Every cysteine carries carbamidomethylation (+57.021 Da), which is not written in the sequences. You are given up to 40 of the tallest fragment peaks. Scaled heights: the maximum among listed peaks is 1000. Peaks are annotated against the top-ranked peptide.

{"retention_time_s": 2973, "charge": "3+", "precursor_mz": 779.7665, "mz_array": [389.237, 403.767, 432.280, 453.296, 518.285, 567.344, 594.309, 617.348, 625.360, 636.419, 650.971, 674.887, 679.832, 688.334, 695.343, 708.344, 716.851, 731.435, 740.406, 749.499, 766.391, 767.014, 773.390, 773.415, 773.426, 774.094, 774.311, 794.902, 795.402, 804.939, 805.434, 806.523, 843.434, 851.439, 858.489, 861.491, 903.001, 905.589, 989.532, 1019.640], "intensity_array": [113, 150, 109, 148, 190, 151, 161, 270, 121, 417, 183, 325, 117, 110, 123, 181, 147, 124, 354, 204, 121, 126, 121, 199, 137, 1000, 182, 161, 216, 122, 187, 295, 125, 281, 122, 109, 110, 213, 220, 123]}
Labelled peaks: 774.09 -> precursor-NH3³⁺, 636.42 -> b6, 740.41 -> b15²⁺, 674.89 -> b14²⁺, 806.52 -> b8, 851.44 -> y16²⁺, 617.35 -> y5, 989.53 -> y8, 795.40 -> y15²⁺ M+1, 905.59 -> b9, 749.50 -> b7, 518.29 -> y4, 708.34 -> y13-NH3²⁺, 594.31 -> y10-NH3²⁺, 794.90 -> y15²⁺, 567.34 -> b12²⁺, 403.77 -> b8²⁺, 453.30 -> b9²⁺, 716.85 -> y13²⁺, 1019.64 -> b11, 858.49 -> y7, 766.39 -> y14²⁺, 679.83 -> y12-NH3²⁺, 389.24 -> y3
Candidate: GRLPLVLGVGGNNTMQIVEELK, probability 99%
Modifications: none
Chemical formula: C102H177N29O31S
Calculated mass: 2336.2886 Da
Precursor mass error: -4.7 ppm
Bond coverage: 11 of 21
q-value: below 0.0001
From protein: 4-hydroxy-tetrahydrodipicolinate synthase (dapA, A0ABY0LUX7)
Precursor neutral mass: 2336.278 Da
Residues whose order the peaks leave open: G1-V6, N13-T14, Q16-I17, E20-K22

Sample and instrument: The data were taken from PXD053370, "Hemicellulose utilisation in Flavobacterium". The sample was sourced from Flavobacterium sp. F52. Recorded for this sample: strain: DSM2064 (UW101); material: whole cells; medium: minimal A medium with xyloglucan. Protease used: trypsin. Instrument | Orbitrap Fusion.